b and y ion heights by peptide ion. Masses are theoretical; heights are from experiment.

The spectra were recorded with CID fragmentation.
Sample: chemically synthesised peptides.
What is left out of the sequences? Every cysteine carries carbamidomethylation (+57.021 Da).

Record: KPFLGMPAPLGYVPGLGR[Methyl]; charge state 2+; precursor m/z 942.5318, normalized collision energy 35
1210.694 : 100 (y12); 674.369 : 35 (b6); 1042.604 : 21 (y10); 1398.756 : 19 (y14); 878.484 : 17 (y17++);
1371.749 : 14 (b13); 1511.840 : 14 (y15); 513.314 : 12 (y5); 842.459 : 10 (b8); 1341.735 : 10 (y13);
832.468 : 7 (y8); 1658.909 : 6 (y16); 470.260 : 5 (b9++); 486.307 : 5 (b4); 848.468 : 5 (b17++);
1113.641 : 5 (y11); 543.329 : 4 (b5); 771.422 : 4 (b7); 612.383 : 3 (y6); 756.424 : 3 (y15++);
829.958 : 3 (y16++); 1052.596 : 3 (b10); 1272.681 : 3 (b12); 373.223 : 2 (b3); 605.851 : 2 (y12++);
775.446 : 2 (y7); 819.957 : 2 (b16++); 521.806 : 1 (y10++); 699.882 : 1 (y14++); 1109.618 : 1 (b11);
1695.929 : 1 (b17)

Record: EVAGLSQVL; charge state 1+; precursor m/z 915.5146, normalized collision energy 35
784.420 : 100 (b8); 685.352 : 21 (b7); 687.404 : 14 (y7); 470.261 : 7 (b5); 616.366 : 5 (y6);
446.261 : 4 (y4); 557.293 : 4 (b6); 359.229 : 1 (y3)

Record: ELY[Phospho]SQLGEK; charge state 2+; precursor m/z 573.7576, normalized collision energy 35
333.177 : 100 (y3); 446.261 : 40 (y4); 661.352 : 35 (y6); 452.694 : 30 (y7++); 904.381 : 25 (y7);
509.236 : 16 (y8++); 1000.402 : 16 (b8); 1017.465 : 13 (y8); 276.155 : 12 (y2); 243.134 : 4 (b2);
486.164 : 4 (b3); 871.360 : 4 (b7); 331.179 : 3 (y6++); 701.254 : 3 (b5); 814.338 : 1 (b6)

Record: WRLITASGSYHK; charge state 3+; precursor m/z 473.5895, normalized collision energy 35
447.235 : 100 (y3); 678.321 : 100 (y6); 339.664 : 88 (y6++); 591.289 : 81 (y5); 538.790 : 71 (y10++);
670.404 : 52 (b5); 456.272 : 50 (b3); 741.441 : 46 (b6); 375.182 : 44 (y7++); 569.356 : 44 (b4);
636.828 : 38 (b11++); 616.841 : 37 (y11++); 749.358 : 33 (y7); 534.267 : 31 (y4); 414.740 : 27 (b7++);
425.706 : 27 (y8++); 335.705 : 21 (b5++); 371.224 : 17 (b6++); 443.251 : 17 (b8++); 343.188 : 15 (b2);
568.298 : 15 (b10++); 296.148 : 13 (y5++); 147.113 : 10 (y1); 850.405 : 10 (y8); 284.172 : 8 (y2);
482.248 : 8 (y9++); 828.473 : 8 (b7); 267.637 : 6 (y4++); 285.182 : 6 (b4++); 228.640 : 4 (b3++);
486.767 : 2 (b9++); 885.494 : 2 (b8); 1135.589 : 2 (b10)

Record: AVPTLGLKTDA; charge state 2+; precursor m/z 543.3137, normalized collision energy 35
458.261 : 100 (y9++); 915.515 : 7 (y9); 604.330 : 6 (y6); 482.297 : 3 (b5); 434.225 : 2 (y4);
498.790 : 2 (b10++); 652.403 : 2 (b7); 717.414 : 2 (y7); 780.498 : 1 (b8)

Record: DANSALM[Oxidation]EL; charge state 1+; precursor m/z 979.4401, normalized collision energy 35
848.345 : 100 (b8); 719.303 : 39 (b7); 793.376 : 26 (y7); 521.264 : 25 (y4); 572.267 : 17 (b6);
864.413 : 16 (y8); 679.333 : 15 (y6); 408.180 : 13 (y3); 592.301 : 7 (y5); 459.183 : 2 (b5)